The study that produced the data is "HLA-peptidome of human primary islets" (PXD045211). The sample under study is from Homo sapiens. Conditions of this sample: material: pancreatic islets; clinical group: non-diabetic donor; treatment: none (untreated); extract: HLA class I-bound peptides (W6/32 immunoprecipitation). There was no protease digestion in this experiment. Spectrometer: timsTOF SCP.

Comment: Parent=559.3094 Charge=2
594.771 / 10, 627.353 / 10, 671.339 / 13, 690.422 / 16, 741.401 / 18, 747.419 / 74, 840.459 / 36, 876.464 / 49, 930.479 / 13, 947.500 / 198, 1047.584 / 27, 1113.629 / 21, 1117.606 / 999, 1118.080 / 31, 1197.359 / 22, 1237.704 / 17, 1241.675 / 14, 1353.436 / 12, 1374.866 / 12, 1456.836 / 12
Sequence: AVAEGAKNVMK (99%)
Precursor error: +7.3 ppm
Matched intensity: 87%
Backbone bonds with an ion: 6 of 10
Source protein: Serine/threonine-protein kinase N2 (PKN2, Q16513)
Location: 231-241
Taxon: Homo sapiens
Neutral mass: 1116.604 Da
Order not shown by the fragments: A1-V2, G5-K7, M10-K11
Labelled peaks: [(747.419, "y7"), (876.464, "y8"), (947.500, "y9"), (627.353, "b7"), (741.401, "b8"), (840.459, "b9"), (930.479, "y9-NH3"), (1117.606, "precursor")]